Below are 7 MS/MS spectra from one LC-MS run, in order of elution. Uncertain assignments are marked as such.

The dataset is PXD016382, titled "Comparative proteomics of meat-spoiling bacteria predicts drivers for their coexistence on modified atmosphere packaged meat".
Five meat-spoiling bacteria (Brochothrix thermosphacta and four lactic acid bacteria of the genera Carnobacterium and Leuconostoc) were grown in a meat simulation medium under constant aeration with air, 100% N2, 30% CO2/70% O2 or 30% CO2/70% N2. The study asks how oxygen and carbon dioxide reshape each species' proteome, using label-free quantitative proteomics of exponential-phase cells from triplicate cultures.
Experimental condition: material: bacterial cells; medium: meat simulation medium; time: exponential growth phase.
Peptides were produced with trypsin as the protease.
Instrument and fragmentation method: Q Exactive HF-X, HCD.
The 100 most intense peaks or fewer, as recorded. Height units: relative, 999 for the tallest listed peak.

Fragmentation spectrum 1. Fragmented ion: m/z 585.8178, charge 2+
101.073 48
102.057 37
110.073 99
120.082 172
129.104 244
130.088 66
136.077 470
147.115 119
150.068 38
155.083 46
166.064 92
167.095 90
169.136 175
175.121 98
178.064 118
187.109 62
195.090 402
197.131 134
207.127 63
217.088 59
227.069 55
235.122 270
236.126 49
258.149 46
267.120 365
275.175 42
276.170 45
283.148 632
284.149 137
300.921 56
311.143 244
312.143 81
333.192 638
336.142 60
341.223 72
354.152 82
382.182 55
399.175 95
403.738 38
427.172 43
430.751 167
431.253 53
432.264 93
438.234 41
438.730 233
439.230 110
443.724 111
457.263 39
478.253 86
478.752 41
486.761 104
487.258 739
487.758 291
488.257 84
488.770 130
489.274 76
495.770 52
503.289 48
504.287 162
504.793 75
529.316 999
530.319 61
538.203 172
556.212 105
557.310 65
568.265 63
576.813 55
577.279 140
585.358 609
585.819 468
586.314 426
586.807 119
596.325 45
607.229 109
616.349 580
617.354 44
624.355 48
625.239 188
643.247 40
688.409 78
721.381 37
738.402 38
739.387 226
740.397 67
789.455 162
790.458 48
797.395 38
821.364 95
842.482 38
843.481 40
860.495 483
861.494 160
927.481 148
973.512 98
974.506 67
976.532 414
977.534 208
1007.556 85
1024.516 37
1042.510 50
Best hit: YFATK(+57.02)EVQK
Probability correct: 75%
Matched peaks: 101.07 = imm(Q), 102.06 = imm(E), 120.08 = imm(F), 129.10 = y1-18, 130.09 = y1-17, 136.08 = imm(Y), 147.12 = y1, 258.15 = y2-17, 275.18 = y2, 283.15 = a2, 284.15 = a2 iso1, 311.14 = b2, 312.14 = b2 iso1, 382.18 = b3, 430.75 = y7^2, 431.25 = y7^2 iso1, 487.26 = internal ATK(+57.02)E, 488.26 = internal ATK(+57.02)E iso1, 495.77 = y8-17^2, 503.29 = y4, 504.29 = y8^2, 504.79 = y8^2 iso1, 576.81 = precursor-18^2, 585.82 = precursor^2, 688.41 = y5, 789.46 = y6, 790.46 = y6 iso1, 797.40 = b6, 842.48 = y7-18, 843.48 = y7-18 iso1, 860.50 = y7, 861.49 = y7 iso1, 1007.56 = y8, 1024.52 = b8

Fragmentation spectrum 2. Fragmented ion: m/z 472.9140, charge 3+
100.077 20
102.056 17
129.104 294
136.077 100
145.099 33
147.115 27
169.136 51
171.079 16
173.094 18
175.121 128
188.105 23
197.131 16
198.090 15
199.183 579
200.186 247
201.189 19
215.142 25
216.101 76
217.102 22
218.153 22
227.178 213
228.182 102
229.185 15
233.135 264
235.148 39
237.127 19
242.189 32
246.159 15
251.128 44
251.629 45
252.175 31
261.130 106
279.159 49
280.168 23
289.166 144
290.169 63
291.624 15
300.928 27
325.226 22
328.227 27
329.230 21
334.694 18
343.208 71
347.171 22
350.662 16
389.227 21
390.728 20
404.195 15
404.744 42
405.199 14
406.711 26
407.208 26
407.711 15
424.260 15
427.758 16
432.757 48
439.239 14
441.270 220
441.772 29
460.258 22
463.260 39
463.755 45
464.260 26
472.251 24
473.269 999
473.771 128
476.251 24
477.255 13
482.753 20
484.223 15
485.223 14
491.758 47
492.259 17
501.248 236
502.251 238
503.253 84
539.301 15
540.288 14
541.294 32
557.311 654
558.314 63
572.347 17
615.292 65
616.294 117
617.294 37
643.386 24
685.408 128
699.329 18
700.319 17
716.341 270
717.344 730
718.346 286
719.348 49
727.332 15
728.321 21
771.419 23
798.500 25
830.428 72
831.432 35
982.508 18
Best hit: ATYVSN(+0.98)HATGPVAK
Probability correct: 90%
Matched peaks: 129.10 = y1-18, 136.08 = imm(Y), 145.10 = a2, 147.12 = y1, 173.09 = b2, 218.15 = y2, 390.73 = y8^2, 439.24 = y9-18^2, 482.75 = y10-18^2, 491.76 = y10^2, 492.26 = y10^2 iso1, 541.29 = y11^2, 572.35 = y6, 643.39 = y7, 982.51 = y10

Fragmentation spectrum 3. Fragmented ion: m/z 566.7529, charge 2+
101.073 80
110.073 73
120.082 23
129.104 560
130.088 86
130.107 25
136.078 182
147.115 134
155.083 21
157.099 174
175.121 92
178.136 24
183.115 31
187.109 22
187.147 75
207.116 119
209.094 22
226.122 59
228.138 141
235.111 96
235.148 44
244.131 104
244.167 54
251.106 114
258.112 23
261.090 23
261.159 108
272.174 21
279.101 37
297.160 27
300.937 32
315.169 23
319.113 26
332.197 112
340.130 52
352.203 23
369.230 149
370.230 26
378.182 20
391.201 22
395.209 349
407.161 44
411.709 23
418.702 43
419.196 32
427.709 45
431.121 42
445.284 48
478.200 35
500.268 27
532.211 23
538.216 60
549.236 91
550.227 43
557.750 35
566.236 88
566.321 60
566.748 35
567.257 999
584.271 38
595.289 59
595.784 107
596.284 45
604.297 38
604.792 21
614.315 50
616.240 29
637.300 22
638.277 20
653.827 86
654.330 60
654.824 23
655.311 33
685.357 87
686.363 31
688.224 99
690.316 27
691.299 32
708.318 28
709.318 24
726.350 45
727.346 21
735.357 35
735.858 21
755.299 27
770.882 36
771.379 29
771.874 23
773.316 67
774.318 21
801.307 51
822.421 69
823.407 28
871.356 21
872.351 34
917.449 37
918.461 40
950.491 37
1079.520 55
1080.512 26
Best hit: DYQAADLANK + an aluminium ion in place of three protons (+23.958 Da) (site open)
Probability correct: 90%
Matched peaks: 101.07 = imm(Q), 129.10 = y1-18, 130.09 = y1-17, 130.11 = y1-18 iso1, 136.08 = imm(Y), 147.12 = y1, 244.13 = y2-17, 251.11 = a2, 261.09 = b2-18, 261.16 = y2, 279.10 = b2, 315.17 = y3-17, 332.20 = y3, 407.16 = b3, 418.70 = y8-18^2, 419.20 = y8-17^2, 427.71 = y8^2, 445.28 = y4, 478.20 = b4, 532.21 = b5-17, 549.24 = b5, 557.75 = precursor-18^2, 584.27 = y5, 637.30 = y6-18, 638.28 = y6-17, 655.31 = y6, 688.22 = b6, 726.35 = y7, 773.32 = a7, 774.32 = a7 iso1, 801.31 = b7, 872.35 = b8

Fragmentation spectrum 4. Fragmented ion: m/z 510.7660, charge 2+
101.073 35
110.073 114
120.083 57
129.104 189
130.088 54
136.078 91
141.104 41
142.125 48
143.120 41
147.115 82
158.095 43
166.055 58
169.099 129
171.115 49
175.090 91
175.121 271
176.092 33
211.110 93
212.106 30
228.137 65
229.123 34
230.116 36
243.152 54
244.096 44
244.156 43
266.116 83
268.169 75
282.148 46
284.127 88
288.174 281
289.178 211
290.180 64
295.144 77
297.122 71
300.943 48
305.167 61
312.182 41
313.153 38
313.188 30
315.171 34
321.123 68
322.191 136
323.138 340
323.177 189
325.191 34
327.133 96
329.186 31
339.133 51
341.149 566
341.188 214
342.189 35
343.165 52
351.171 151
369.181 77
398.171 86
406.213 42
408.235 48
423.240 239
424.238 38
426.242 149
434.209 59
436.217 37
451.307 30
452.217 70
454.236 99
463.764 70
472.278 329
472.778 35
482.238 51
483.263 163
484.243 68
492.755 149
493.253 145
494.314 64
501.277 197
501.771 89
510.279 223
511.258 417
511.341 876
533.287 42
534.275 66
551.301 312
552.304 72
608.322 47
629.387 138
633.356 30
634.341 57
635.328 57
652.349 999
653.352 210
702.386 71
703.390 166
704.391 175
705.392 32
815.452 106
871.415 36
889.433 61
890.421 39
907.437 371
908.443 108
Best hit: LD(-18.01)GTTQTFR
Probability correct: 75%
Other contenders: LDGT(-18.01)TQTFR - 10%
The peaks do not settle the modification site.
Matched peaks (best match): 101.07 = imm(Q), 120.08 = imm(F), 158.10 = y1-17, 175.12 = y1, 211.11 = b2, 305.17 = y2-17, 322.19 = y2, 341.19 = a4, 342.19 = a4 iso1, 351.17 = b4-18, 369.18 = b4, 406.21 = y3-17, 423.24 = y3, 452.22 = b5-18, 533.29 = y4-18, 534.28 = y4-17, 551.30 = y4, 552.30 = y4 iso1, 634.34 = y5-18, 635.33 = y5-17, 652.35 = y5, 653.35 = y5 iso1, 889.43 = y8-18, 907.44 = y8, 908.44 = y8 iso1

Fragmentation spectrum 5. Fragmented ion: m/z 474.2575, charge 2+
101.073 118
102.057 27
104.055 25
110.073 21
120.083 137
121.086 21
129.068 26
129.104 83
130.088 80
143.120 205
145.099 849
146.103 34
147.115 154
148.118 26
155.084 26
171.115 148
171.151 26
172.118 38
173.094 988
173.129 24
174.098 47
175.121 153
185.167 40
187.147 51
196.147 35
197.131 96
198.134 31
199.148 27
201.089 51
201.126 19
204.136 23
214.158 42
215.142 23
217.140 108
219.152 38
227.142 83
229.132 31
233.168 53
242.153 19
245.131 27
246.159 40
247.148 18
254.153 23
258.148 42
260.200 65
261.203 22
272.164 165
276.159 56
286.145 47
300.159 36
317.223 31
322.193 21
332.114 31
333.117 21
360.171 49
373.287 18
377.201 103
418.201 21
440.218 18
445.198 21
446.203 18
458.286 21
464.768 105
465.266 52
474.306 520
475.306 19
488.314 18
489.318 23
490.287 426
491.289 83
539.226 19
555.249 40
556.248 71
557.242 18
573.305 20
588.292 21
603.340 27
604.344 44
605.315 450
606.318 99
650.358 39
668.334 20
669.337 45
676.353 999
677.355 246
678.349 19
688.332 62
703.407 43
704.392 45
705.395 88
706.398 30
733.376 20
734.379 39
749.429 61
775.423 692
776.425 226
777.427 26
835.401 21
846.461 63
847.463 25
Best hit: TAVADLMAR
Probability correct: 99%
Matched peaks: 104.06 = imm(M), 143.12 = internal AV-28, 145.10 = a2, 146.10 = a2 iso1, 155.08 = b2-18, 171.12 = internal AV, 172.12 = internal AV iso1, 173.09 = b2, 174.10 = b2 iso1, 175.12 = y1, 229.13 = y2-17, 242.15 = internal AVA, 246.16 = y2, 254.15 = b3-18, 272.16 = b3, 286.15 = internal VAD, 300.16 = internal ADL, 360.17 = y3-17, 377.20 = y3, 440.22 = b5-18, 490.29 = y4, 491.29 = y4 iso1, 588.29 = y5-17, 605.32 = y5, 606.32 = y5 iso1, 676.35 = y6, 677.36 = y6 iso1, 775.42 = y7, 776.43 = y7 iso1, 777.43 = y7 iso2, 846.46 = y8, 847.46 = y8 iso1

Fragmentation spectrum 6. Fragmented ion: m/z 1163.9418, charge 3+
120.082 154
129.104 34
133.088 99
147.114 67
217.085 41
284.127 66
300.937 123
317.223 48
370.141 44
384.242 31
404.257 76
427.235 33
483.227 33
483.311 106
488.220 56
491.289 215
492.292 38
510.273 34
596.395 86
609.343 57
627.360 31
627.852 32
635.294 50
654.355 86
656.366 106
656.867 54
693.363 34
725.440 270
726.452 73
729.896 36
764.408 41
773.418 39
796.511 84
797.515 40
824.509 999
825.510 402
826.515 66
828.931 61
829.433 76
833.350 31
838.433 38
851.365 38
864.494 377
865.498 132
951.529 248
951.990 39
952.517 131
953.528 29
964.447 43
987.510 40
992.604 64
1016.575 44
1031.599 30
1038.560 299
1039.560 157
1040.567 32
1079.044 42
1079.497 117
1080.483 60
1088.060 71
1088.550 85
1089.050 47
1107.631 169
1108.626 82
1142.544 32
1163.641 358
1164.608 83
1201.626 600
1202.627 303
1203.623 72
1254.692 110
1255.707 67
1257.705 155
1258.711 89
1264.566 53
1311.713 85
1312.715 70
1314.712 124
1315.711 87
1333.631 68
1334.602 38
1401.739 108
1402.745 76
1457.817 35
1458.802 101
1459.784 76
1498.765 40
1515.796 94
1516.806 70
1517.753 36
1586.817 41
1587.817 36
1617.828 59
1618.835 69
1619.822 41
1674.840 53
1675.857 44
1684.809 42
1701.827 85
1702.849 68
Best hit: RGVAVLEVPADFGFSEIDANSIYSSPLYSSGLK with an M+1 precursor
Probability correct: 99%
Matched peaks: 120.08 = imm(F), 129.10 = y1-18, 147.11 = y1, 217.09 = internal SE, 284.13 = internal PAD, 317.22 = y3, 384.24 = b4, 404.26 = y4, 483.31 = b5, 488.22 = internal PADFG, 491.29 = y5, 492.29 = y5 iso1, 596.40 = b6, 627.85 = b12^2, 635.29 = internal PADFGF, 654.36 = y6, 656.37 = b13^2, 656.87 = b13^2 iso1, 725.44 = b7, 729.90 = b14^2, 764.41 = b15-18^2, 773.42 = b15^2, 796.51 = a8, 797.52 = a8 iso1, 824.51 = b8, 825.51 = b8 iso1, 826.52 = b8 iso2, 828.93 = b16-18^2, 829.43 = b16-17^2, 864.49 = y8, 865.50 = y8 iso1, 951.53 = y9, 951.99 = b18^2, 987.51 = b19^2, 992.60 = b10, 1038.56 = y10, 1039.56 = y10 iso1, 1040.57 = y10 iso2, 1079.04 = b21-18^2, 1088.06 = b21^2, 1107.63 = b11, 1108.63 = b11 iso1, 1201.63 = y11, 1202.63 = y11 iso1, 1203.62 = y11 iso2, 1254.69 = b12, 1311.71 = b13, 1312.72 = b13 iso1, 1314.71 = y12, 1315.71 = y12 iso1, 1401.74 = y13, 1402.75 = y13 iso1, 1458.80 = b14, 1498.77 = y14-17, 1515.80 = y14, 1516.81 = y14 iso1, 1586.82 = y15, 1587.82 = y15 iso1, 1684.81 = y16-17

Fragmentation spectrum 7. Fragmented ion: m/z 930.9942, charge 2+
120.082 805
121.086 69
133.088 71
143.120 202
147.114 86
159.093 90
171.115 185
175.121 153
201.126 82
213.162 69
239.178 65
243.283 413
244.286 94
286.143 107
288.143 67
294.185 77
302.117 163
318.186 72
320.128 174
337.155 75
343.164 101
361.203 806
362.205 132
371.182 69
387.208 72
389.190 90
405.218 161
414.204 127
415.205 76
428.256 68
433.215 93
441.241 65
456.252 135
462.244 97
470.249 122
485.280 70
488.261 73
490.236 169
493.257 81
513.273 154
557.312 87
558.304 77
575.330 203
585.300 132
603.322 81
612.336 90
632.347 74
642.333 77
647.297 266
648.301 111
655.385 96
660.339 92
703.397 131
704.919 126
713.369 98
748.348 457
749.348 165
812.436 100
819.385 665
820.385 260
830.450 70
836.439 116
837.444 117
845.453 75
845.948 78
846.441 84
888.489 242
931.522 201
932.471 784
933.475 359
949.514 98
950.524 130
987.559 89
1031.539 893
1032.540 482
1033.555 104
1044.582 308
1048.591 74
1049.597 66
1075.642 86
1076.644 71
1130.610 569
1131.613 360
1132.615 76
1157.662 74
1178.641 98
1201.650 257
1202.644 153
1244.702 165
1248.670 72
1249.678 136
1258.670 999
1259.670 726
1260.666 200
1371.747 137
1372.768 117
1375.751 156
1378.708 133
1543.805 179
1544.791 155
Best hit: GLFN(+0.98)GIGAVVLATGNDWR
Probability correct: 99%
Matched peaks: 120.08 = imm(F), 121.09 = imm(F) iso1, 143.12 = a2, 159.09 = imm(W), 171.12 = b2, 175.12 = y1, 213.16 = internal VL, 286.14 = internal N(+0.98)GI, 302.12 = internal DW, 318.19 = b3, 320.13 = internal FN(+0.98)G, 343.16 = internal N(+0.98)GIG, 361.20 = y2, 362.21 = y2 iso1, 405.22 = a4, 433.22 = b4, 462.24 = a5, 490.24 = b5, 575.33 = a6, 603.32 = b6, 632.35 = a7, 642.33 = b7-18, 647.30 = y5, 648.30 = y5 iso1, 660.34 = b7, 713.37 = b8-18, 748.35 = y6, 749.35 = y6 iso1, 812.44 = b9-18, 819.39 = y7, 820.39 = y7 iso1, 830.45 = b9, 1031.54 = y9, 1032.54 = y9 iso1, 1130.61 = y10, 1131.61 = y10 iso1, 1132.62 = y10 iso2, 1201.65 = y11, 1202.64 = y11 iso1, 1258.67 = y12, 1259.67 = y12 iso1, 1260.67 = y12 iso2, 1371.75 = y13, 1543.81 = y15